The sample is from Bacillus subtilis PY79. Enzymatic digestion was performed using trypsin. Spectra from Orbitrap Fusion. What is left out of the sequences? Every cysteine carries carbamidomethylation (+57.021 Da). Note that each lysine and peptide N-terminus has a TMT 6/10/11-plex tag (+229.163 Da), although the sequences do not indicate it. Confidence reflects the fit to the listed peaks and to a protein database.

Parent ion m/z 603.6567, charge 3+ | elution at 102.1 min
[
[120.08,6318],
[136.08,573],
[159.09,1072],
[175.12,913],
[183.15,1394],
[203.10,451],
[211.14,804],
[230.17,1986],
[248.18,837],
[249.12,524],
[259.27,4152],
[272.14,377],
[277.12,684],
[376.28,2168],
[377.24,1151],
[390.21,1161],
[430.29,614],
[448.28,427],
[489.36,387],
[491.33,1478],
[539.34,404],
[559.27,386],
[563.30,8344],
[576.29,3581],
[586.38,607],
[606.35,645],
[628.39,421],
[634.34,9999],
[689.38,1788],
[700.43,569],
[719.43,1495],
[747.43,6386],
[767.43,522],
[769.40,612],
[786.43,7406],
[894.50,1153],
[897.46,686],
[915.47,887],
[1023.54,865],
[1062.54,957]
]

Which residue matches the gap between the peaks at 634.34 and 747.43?
The match is leucine or isoleucine (L/I): gap 113.09, residue mass 113.08.

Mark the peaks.
175.12 y1
390.21 y3
576.29 y4
689.38 y5
786.43 y6
915.47 y7
1062.54 y8
377.24 b1
448.28 b2
563.30 b3
634.34 b4
747.43 b5
894.50 b6
1023.54 b7
272.14 y2-17
559.27 y4-17
769.40 y6-17
897.46 y7-18
606.35 a4
719.43 a5
183.15 internal PL-28
211.14 internal PL
249.12 internal FE-28
277.12 internal FE
120.08 immonium F
159.09 immonium W
230.17 whole tag

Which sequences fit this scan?
FAN[Deamidated]AIFEPLWTNR [99%]

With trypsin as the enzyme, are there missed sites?
Missed sites: 0.

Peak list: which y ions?
y1, y3, y4, y5, y6, y7 and y8.

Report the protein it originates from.
Glucose-6-phosphate 1-dehydrogenase (zwf, P54547), residues 194 to 206.

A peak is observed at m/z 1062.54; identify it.
The peak at m/z 1062.54 is assigned to y8, which represents the last 8 residues (FEPLWTNR), charge 1+.